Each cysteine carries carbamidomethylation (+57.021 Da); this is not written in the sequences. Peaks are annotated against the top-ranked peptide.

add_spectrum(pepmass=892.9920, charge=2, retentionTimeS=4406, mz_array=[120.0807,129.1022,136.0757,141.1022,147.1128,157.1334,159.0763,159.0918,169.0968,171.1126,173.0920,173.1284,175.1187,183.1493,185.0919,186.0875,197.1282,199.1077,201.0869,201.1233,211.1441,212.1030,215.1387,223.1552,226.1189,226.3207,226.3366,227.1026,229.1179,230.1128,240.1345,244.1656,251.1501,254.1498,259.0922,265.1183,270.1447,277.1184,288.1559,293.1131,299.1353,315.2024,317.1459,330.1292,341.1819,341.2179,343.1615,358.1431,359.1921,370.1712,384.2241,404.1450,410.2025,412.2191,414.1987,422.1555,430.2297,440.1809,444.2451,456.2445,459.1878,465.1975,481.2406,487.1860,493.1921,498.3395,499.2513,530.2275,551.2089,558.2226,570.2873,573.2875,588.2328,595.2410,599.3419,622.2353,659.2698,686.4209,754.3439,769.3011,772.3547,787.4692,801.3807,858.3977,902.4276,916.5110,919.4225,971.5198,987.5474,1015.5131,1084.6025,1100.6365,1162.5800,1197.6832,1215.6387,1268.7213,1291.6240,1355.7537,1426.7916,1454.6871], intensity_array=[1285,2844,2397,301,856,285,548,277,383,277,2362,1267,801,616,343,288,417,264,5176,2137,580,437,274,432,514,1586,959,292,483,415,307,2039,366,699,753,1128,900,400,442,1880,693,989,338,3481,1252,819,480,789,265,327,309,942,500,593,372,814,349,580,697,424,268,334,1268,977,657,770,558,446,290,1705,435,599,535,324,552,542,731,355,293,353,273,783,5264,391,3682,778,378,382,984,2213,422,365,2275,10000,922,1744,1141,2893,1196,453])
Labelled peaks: a2+ at 173.13, b2+ at 201.12, internal SAA-H2O at 212.10, internal SAA at 230.11, b3-H2O+ at 270.14, b3+ at 288.16, internal SAAS at 317.15, b4-H2O+ at 341.18, b4+ at 359.19, b5-H2O+ at 412.22, b5+ at 430.23, y4+ at 498.34, b6-H2O+ at 499.25, b7-H2O+ at 570.29, y11++ at 599.34, y6+ at 686.42, y7+ at 787.47, y8+ at 916.51, y9+ at 987.55, y10+ at 1100.64, y11+ at 1197.68, y12+ at 1268.72, y13+ at 1355.75, y14+ at 1426.79
Best hit: SLSAASAPLAETSTPLRL, near certain
Calculated monoisotopic mass: 1783.9680 Da
Precursor error: +0.8 ppm
Cleavages seen: 12 of 17
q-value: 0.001
Protein: ProSAAS (Pcsk1n, Q9QXU9)
Residues: 42-59
Precursor neutral mass: 1783.969 Da
Cleavage: one end was not made by the enzyme
Residues whose order the peaks leave open: S1-L2, S13-T14, P15-L18

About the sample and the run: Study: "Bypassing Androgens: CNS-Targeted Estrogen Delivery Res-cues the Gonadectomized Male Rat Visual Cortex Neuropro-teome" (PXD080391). The sample material stems from Rattus norvegicus. Conditions of this sample: strain: Brown Norway; material: visual cortex; treatment: orchiectomy. The proteins underwent trypsin digestion. The instrument was Orbitrap Exploris 480.